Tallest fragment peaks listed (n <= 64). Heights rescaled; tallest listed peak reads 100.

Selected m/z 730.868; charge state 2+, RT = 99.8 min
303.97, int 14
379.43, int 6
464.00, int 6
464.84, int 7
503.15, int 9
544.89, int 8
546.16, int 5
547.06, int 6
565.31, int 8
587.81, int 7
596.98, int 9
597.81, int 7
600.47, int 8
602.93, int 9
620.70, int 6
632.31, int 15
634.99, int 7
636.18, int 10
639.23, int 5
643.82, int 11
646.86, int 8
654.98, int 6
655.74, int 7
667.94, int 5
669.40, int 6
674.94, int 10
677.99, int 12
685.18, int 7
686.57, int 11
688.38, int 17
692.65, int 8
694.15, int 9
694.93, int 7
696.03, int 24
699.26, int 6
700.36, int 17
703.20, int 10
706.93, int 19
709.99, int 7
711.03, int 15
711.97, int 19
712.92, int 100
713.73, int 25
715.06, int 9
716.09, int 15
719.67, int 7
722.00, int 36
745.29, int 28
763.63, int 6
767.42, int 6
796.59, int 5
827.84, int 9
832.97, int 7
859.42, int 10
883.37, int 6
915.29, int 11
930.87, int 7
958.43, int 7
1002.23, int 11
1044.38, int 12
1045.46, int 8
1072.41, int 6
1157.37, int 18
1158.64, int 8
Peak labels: [(303.97, "b2"), (503.15, "y4"), (546.16, "b4"), (602.93, "b5"), (632.31, "y5"), (716.09, "b6"), (722.00, "precursor-H2O 2+"), (745.29, "y6"), (915.29, "y8"), (958.43, "b8"), (1044.38, "y9"), (1045.46, "y9 isotope"), (1072.41, "b9"), (1157.37, "y10")]
Suggested sequence: [+57.0215]-MDLEGLIENELK (likely)
Precursor neutral mass: 1459.721 Da

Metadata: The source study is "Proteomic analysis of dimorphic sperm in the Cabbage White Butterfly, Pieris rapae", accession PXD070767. The sample is from Pieris rapae rapae. Recorded for this sample: health: wild-caught adult male. Digestion protease: trypsin. Spectra were recorded on Orbitrap Fusion Lumos using CID fragmentation. Fragment masses are of low resolution, good to about 0.5 m/z.